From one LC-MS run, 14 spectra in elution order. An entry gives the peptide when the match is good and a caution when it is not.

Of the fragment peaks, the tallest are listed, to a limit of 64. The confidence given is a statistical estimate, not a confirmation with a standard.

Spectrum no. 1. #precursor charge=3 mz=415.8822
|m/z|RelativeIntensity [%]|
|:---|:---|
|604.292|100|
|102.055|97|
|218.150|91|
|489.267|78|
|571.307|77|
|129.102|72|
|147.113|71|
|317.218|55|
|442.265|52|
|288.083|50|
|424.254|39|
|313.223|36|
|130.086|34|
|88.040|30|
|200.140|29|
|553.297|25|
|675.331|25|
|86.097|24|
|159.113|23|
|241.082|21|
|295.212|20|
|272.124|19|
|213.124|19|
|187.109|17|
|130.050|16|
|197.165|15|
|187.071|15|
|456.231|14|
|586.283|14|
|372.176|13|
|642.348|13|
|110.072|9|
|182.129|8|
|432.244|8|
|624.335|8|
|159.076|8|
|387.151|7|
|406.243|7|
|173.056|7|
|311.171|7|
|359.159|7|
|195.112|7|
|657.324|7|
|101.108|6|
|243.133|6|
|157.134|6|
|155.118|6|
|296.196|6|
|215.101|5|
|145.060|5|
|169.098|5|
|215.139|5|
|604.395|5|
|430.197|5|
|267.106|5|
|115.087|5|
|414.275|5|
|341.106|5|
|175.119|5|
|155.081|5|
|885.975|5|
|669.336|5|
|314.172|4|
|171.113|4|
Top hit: KALEEADGDVAK - almost certain, 99%
Explained intensity: 88% | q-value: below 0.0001 | Precursor neutral mass: 1244.625 Da
Interpreted peaks: 147.11 y1 | 218.15 y2 | 317.22 y3 | 159.11 y3 2+ | 432.24 y4 | 489.27 y5 | 604.29 y6 | 675.33 y7 | 200.14 b2 | 313.22 b3 | 442.27 b4 | 571.31 b5 | 642.35 b6 | 129.10 y1-H2O | 130.09 y1-NH3 | 586.28 y6-H2O | 657.32 y7-H2O | 182.13 b2-H2O | 295.21 b3-H2O | 296.20 b3-NH3 | 424.25 b4-H2O | 213.12 b4-NH3 2+ | 553.30 b5-H2O | 624.34 b6-H2O | 101.11 a1 | 145.06 internal DG-CO | 159.08 internal AD-CO | 171.11 internal VA | 173.06 internal DG | 187.07 internal AD | 187.11 internal DV-CO | 215.10 internal DV | 215.14 internal LE-CO | 243.13 internal LE | 272.12 internal GDV | 288.08 internal DGD | 314.17 internal ALE | 372.18 internal LEE | 387.15 internal DGDV | 86.10 immonium L/I | 88.04 immonium D | 102.06 immonium E

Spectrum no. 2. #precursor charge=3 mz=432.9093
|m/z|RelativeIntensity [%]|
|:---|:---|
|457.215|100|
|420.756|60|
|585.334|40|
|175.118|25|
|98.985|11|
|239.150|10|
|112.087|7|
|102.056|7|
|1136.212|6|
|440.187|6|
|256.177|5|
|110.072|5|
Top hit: NRADVRPAIER - highly likely, 90%
Explained intensity: 89% | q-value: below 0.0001 | Precursor neutral mass: 1295.706 Da
Interpreted peaks: 175.12 y1 | 585.33 y5 | 420.76 y7 2+ | 457.22 b4 | 440.19 b4-NH3 | 256.18 internal VR | 102.06 immonium E | 112.09 immonium R-NH3

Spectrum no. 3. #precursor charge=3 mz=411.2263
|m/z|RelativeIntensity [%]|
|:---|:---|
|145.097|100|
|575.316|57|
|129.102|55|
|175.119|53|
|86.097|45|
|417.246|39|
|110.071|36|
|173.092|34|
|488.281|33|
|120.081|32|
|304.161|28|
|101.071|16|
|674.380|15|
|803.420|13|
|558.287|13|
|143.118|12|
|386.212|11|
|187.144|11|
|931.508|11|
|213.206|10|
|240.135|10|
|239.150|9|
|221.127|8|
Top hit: TAQKEVSALER - almost certain, 99%
Explained intensity: 70% | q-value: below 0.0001 | Precursor neutral mass: 1230.657 Da
Interpreted peaks: 175.12 y1 | 304.16 y2 | 417.25 y3 | 488.28 y4 | 575.32 y5 | 674.38 y6 | 803.42 y7 | 931.51 y8 | 173.09 b2 | 558.29 b5 | 145.10 a2 | 86.10 immonium L/I | 101.07 immonium Q

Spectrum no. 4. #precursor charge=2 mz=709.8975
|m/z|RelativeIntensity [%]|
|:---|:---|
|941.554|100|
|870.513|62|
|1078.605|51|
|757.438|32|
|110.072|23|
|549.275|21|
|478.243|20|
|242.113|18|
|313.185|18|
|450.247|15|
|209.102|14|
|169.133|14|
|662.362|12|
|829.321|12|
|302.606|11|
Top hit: SGPVHALVQVAGGAR - highly likely, 90%
Explained intensity: 87% | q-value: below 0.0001 | Precursor neutral mass: 1417.780 Da
Interpreted peaks: 757.44 y8 | 870.51 y9 | 941.55 y10 | 1078.61 y11 | 242.11 b3 | 478.24 b5 | 549.28 b6 | 662.36 b7 | 450.25 a5 | 209.10 internal HA | 110.07 immonium H

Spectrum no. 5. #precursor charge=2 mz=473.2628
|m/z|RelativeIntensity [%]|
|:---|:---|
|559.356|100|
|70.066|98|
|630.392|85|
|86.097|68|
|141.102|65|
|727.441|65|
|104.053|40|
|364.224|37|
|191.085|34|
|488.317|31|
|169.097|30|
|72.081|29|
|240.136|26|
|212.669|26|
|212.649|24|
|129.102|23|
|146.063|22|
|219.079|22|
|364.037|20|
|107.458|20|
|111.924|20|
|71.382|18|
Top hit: MSPAALLSR - almost certain, 99%
Explained intensity: 75% | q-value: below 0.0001 | Precursor neutral mass: 944.511 Da
Interpreted peaks: 488.32 y4 | 559.36 y5 | 630.39 y6 | 727.44 y7 | 364.22 y7 2+ | 219.08 b2 | 191.09 a2 | 141.10 internal PA-CO | 169.10 internal PA | 70.07 immonium P | 86.10 immonium L/I | 104.05 immonium M

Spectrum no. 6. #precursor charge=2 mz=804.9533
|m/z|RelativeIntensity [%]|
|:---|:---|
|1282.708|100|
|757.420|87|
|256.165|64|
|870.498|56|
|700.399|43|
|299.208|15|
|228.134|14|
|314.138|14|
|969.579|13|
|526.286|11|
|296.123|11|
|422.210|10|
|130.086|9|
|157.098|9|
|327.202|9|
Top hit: VGVAPDTVLGPGVQTAK - highly likely, 90%
Explained intensity: 93% | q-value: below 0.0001 | Precursor neutral mass: 1607.892 Da
Interpreted peaks: 700.40 y7 | 757.42 y8 | 870.50 y9 | 969.58 y10 | 1282.71 y13 | 157.10 b2 | 256.17 b3 | 327.20 b4 | 130.09 y1-NH3 | 299.21 a4 | 228.13 internal VQ | 526.29 internal PDTVL

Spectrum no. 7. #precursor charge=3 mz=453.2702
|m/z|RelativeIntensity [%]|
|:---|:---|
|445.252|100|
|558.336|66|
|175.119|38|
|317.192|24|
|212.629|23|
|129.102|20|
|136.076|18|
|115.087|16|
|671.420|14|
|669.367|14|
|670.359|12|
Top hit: QKGLPYLLQAAR - highly likely, 90%
Explained intensity: 83% | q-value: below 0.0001 | Precursor neutral mass: 1356.789 Da
Interpreted peaks: 175.12 y1 | 317.19 y3 | 445.25 y4 | 558.34 y5 | 671.42 y6 | 669.37 b6-H2O | 670.36 b6-NH3 | 136.08 immonium Y

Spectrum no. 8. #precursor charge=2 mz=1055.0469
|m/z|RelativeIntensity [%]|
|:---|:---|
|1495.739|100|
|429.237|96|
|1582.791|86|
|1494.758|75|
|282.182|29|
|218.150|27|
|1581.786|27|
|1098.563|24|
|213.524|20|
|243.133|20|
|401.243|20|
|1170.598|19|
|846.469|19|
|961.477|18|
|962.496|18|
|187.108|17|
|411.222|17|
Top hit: VSIEVSPDLAHDTAGTVAQAK - highly likely, 90%
Explained intensity: 59% | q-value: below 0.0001 | Precursor neutral mass: 2108.079 Da
Interpreted peaks: 218.15 y2 | 846.47 y9 | 1098.56 y11 | 1494.76 y15 | 1581.79 y16 | 187.11 b2 | 429.24 b4 | 282.18 b3-H2O | 411.22 b4-H2O | 401.24 a4 | 243.13 internal IE

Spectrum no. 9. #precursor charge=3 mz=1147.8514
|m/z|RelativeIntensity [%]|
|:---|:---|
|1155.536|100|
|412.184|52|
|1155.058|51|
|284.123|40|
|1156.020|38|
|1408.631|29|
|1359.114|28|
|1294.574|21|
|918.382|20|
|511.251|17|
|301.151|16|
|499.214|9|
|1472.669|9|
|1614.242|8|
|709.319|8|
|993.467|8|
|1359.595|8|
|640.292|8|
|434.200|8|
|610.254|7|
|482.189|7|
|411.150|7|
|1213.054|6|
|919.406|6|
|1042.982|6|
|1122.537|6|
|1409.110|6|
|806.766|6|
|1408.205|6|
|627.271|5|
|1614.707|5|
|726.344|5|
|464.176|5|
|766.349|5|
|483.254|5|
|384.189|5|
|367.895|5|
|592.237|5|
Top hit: TNPDAQVEYDPQGSGGGRESFQQGAVNFAGSDR - about even, 60%
Precursor neutral mass: 3440.532 Da
Interpreted peaks: 434.20 y4 | 766.35 y7 | 993.47 y10 | 499.21 b5 | 627.27 b6 | 726.34 b7 | 411.15 b4-NH3 | 482.19 b5-NH3 | 610.25 b6-NH3 | 709.32 b7-NH3 | 284.12 internal PDA | 412.18 internal PDAQ | 511.25 internal PDAQV | 640.29 internal PDAQVE

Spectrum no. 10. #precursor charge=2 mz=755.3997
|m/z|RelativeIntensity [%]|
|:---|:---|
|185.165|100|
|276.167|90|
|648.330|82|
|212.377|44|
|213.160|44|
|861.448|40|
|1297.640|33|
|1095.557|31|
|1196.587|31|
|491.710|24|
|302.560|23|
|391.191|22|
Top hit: IVTTSFNVSGIDTR - almost certain, 99%
Explained intensity: 84% | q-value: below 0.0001 | Precursor neutral mass: 1508.785 Da
Interpreted peaks: 276.17 y2 | 391.19 y3 | 648.33 y6 | 861.45 y8 | 1095.56 y10 | 1196.59 y11 | 1297.64 y12 | 213.16 b2 | 185.17 a2

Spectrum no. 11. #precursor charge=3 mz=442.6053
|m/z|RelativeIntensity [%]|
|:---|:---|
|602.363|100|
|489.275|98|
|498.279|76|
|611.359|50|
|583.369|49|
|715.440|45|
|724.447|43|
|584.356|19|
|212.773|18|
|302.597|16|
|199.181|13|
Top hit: RGGGVALLLSNIR - highly likely, 90%
Explained intensity: 91% | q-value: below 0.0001 | Precursor neutral mass: 1324.794 Da
Interpreted peaks: 489.28 y4 | 602.36 y5 | 715.44 y6 | 498.28 b6 | 611.36 b7 | 724.45 b8 | 584.36 y5-H2O | 583.37 a7

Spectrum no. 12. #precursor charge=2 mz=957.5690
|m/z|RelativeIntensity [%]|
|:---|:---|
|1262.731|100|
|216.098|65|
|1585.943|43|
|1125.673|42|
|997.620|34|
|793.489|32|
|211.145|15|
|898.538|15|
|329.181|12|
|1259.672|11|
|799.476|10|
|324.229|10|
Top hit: TNIPLIHQVVVAQLAAAR - highly likely, 90%
Explained intensity: 97% | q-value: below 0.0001 | Precursor neutral mass: 1913.123 Da
Interpreted peaks: 799.48 y8 | 898.54 y9 | 997.62 y10 | 1125.67 y11 | 1262.73 y12 | 1585.94 y15 | 793.49 y15 2+ | 216.10 b2 | 329.18 b3 | 211.15 internal IP | 324.23 internal IPL

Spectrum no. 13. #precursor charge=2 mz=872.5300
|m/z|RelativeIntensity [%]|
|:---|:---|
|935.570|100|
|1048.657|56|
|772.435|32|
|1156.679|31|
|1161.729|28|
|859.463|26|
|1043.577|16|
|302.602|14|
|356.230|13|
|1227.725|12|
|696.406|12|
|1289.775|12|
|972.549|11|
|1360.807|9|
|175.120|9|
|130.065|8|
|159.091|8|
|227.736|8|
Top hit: LGGGVAQILPSPVVPIAR - highly likely, 90%
Explained intensity: 51% | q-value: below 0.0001 | Precursor neutral mass: 1743.045 Da
Interpreted peaks: 175.12 y1 | 935.57 y9 | 1048.66 y10 | 1161.73 y11 | 696.41 b8

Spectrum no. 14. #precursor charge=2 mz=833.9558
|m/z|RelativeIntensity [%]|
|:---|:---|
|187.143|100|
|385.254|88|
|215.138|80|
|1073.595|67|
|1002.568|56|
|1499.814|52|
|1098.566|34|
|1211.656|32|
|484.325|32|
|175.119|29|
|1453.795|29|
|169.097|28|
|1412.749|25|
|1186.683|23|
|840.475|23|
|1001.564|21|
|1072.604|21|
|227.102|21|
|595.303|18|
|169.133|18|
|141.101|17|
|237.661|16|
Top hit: APSPELALEASEAIIR - highly likely, 90%
Explained intensity: 16% | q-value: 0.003 | Precursor neutral mass: 1665.897 Da
Interpreted peaks: 175.12 y1 | 1001.56 y9 | 1072.60 y10 | 169.10 b2 | 595.30 b6 | 141.10 a2
Probably mixed in: TILELEEENIVPLR (2+), giving 215.14 b2 | 385.25 y3 | 484.33 y4 | 1211.66 y10 | 1453.80 y12

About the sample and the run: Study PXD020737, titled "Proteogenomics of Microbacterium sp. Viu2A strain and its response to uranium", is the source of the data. The sample originates from Microbacterium sp. Proteins separated briefly by SDS-PAGE, excised as polyacrylamide bands, trypsin-digested; peptides analysed by nanoLC-MS/MS on a Q Exactive HF with a 180-min gradient. Sample details: strain: Viu2A. The protease used was trypsin. Measurements were performed with Q Exactive HF as the instrument.